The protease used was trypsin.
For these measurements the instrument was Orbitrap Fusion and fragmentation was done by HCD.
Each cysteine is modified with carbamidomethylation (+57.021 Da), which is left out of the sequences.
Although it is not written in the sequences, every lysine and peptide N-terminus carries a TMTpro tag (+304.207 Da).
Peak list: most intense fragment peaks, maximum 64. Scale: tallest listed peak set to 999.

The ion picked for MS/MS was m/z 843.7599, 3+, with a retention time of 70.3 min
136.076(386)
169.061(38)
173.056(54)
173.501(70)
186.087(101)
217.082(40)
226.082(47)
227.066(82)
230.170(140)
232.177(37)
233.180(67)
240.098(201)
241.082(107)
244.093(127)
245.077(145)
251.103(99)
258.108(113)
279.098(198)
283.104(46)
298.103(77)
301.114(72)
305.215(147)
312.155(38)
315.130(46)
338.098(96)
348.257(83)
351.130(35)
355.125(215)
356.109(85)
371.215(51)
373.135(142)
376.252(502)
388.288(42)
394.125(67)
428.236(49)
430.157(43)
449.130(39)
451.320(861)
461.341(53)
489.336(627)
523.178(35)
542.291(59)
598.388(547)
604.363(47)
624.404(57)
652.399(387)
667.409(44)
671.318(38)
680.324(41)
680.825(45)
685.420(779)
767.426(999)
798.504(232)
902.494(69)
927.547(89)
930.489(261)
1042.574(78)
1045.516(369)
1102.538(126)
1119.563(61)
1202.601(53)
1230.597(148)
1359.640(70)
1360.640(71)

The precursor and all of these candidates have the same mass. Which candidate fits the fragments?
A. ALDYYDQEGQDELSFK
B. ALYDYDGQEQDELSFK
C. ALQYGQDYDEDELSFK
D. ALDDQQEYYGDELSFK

Result: B, ALYDYDGQEQDELSFK. b and y ions with a match: 13 for A, 15 for B, 8 for C and 9 for D.

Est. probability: 0.99
Annotation: 136.076 [Y immonium], 173.056 [int. DG], 186.087 [int. GQ], 217.082 [int. DE-CO], 227.066 [int. DE-H2O], 240.098 [int. QE-H2O], 244.093 [int. QD], 245.077 [int. DE], 251.103 [int. YD-CO], 258.108 [int. QE], 279.098 [int. YD], 301.114 [int. DGQ], 305.215 [tag ion], 315.130 [int. GQE], 348.257 [a1], 355.125 [int. EQD-H2O], 373.135 [int. EQD], 376.252 [b1], 394.125 [int. DYD], 430.157 [int. DGQE], 451.320 [y1], 461.341 [a2], 489.336 [b2], 598.388 [y2], 624.404 [a3], 652.399 [b3], 667.409 [y3-H2O], 685.420 [y3], 767.426 [b4], 798.504 [y4], 902.494 [a5], 927.547 [y5], 930.489 [b5], 1042.574 [y6], 1045.516 [b6], 1102.538 [b7], 1202.601 [a8], 1230.597 [b8], 1359.640 [b9], 1360.640 [b9 M+1]